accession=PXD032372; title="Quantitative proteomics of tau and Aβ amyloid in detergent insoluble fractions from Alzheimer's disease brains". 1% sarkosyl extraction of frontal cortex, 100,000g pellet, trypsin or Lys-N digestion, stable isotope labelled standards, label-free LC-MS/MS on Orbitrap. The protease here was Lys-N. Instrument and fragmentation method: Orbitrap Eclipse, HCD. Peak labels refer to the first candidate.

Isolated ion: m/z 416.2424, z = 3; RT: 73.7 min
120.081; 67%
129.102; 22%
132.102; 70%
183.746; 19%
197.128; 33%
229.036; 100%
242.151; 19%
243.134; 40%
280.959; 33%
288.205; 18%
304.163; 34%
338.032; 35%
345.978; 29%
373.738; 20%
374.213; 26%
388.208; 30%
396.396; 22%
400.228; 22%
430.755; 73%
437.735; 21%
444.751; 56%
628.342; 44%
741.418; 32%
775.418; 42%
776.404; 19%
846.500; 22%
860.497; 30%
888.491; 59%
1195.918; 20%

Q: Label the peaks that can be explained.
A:
mz,ion
132.102,y1+
400.228,b3+
628.342,b5+
775.418,b6+
388.208,b6++
888.491,b7+
444.751,b7++
242.151,y2-H2O+
243.134,y2-NH3+
860.497,a7+
120.081,imm(F)

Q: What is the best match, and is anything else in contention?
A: {"KRDVEFLVQL": "confident"}

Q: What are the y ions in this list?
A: y1.

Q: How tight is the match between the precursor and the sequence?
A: The computed m/z is 416.2433; the error is therefore -2.2 ppm.

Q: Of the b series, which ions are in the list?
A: b3, b5, b6 and b7.